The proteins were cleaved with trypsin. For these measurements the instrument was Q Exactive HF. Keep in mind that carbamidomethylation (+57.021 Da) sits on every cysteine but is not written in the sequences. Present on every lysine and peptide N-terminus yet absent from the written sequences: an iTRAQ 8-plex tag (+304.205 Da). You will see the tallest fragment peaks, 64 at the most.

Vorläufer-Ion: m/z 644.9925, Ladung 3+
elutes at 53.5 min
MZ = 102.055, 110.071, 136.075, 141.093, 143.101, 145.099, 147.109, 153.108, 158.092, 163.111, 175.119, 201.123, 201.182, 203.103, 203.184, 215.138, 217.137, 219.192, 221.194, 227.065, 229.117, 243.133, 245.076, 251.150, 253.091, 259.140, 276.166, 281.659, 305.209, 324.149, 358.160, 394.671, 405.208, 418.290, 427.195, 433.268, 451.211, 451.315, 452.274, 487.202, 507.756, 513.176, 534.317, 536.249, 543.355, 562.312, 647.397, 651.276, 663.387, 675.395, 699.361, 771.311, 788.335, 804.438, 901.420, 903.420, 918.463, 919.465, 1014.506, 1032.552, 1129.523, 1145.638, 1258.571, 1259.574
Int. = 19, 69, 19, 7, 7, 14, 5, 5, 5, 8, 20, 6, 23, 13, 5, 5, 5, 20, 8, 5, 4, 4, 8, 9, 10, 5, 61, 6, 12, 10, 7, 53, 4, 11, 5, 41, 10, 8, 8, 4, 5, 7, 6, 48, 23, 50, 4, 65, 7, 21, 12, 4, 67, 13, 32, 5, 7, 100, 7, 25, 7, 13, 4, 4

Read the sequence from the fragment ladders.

The precursor ion (m/z 644.9925, charge 3+) has a neutral mass of 1931.956 Da.

y series (read from the C-terminus; start 19.018, water plus a proton):
y1 175.119: +156.101 = R
y2 276.166: +101.047 = T
y3 405.208: +129.042 = E
y4 536.249: +131.041 = M
y5 651.276: +115.027 = D
y6 788.335: +137.059 = H
y7 901.420: +113.085 = L/I
y8 1014.506: +113.086 = L/I
y9 1129.523: +115.017 = D
y10 1258.571: +129.048 = E
Delta mass, final y ion to intact peptide (MH+): 674.39 = a gap, left open

Start at 1.007 (a proton) and follow the b series from the N-terminus:
b1 433.268: +432.261 = Q with the terminal +304.21
b2 562.312: +129.044 = E
b3 675.395: +113.083 = L/I
b4 804.438: +129.043 = E
b5 919.465: +115.027 = D
b6 1032.552: +113.087 = L/I
b7 1145.638: +113.086 = L/I

The peptide assignment is QELEDILHDMETR, for which the calculated mass is 1931.957 Da. The steps do not tell L from I, so the letters chosen there are not shown by the ladders.

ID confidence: 99%
Interpreted peaks: 175.119 y1; 276.166 y2; 405.208 y3; 536.249 y4; 651.276 y5; 788.335 y6; 394.671 y6++; 901.420 y7; 451.211 y7++; 1014.506 y8; 507.756 y8++; 1129.523 y9; 1258.571 y10; 433.268 b1; 562.312 b2; 675.395 b3; 804.438 b4; 919.465 b5; 1032.552 b6; 1145.638 b7; 699.361 b9++; 158.092 y1-NH3; 259.140 y2-NH3; 771.311 y6-NH3; 534.317 a2; 647.397 a3; 201.123 internal DI-CO; 215.138 internal EL-CO; 227.065 internal ED-H2O; 229.117 internal DI; 243.133 internal EL; 245.076 internal ED; 251.150 internal LH; 253.091 internal HD; 358.160 internal LED; 487.202 internal ELED; 513.176 internal HDME; 102.055 Imm-E; 110.071 Imm-H; 1259.574 y10 iso1